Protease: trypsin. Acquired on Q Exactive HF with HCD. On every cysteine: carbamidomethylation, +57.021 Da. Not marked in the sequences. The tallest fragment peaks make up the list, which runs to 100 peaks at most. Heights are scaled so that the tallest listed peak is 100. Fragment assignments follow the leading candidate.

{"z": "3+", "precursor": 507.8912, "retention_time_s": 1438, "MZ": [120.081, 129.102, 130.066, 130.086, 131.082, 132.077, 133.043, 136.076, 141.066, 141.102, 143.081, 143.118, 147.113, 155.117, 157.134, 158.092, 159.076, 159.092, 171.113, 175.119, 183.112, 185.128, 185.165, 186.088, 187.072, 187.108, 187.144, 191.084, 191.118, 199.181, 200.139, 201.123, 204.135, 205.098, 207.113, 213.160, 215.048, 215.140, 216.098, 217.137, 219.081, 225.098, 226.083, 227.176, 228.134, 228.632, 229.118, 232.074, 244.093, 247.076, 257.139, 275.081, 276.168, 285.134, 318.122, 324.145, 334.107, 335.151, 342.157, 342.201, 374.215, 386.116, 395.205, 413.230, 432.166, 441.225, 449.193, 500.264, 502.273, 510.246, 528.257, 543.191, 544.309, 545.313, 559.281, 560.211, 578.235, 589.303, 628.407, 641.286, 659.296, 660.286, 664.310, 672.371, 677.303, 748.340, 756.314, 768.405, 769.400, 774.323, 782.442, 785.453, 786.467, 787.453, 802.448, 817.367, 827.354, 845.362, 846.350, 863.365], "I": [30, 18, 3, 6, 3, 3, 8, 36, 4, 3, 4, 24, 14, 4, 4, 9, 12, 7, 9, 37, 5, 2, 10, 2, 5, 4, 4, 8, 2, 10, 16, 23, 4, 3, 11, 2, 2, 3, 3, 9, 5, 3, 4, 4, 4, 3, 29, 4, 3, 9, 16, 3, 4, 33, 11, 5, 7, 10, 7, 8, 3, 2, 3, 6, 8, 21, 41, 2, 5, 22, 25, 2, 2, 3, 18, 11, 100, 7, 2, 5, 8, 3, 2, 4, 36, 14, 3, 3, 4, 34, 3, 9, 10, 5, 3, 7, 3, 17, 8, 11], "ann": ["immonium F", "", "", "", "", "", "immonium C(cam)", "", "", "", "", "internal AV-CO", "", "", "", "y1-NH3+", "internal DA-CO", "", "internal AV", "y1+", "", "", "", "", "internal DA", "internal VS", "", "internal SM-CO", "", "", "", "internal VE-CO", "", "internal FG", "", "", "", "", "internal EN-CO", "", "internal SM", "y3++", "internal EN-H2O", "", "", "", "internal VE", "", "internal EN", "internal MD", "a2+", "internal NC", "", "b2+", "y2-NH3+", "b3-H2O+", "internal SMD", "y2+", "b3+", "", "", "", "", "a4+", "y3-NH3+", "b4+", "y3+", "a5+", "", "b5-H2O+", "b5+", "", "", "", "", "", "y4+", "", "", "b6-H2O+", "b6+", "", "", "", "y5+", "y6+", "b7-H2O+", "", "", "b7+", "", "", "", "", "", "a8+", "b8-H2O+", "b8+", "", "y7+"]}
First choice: HFGVSMDAVENCR (0.99)
Modified residues: only the fixed ones; Elemental formula: C62H96N20O21S2; Theoretical neutral mass: 1520.6500 Da; Precursor error: +1.1 ppm; Explained intensity: 67%; Bonds covered: 11 of 12; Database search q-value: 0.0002; Neutral mass: 1520.652 Da; Stretches of unproven order: H1-F2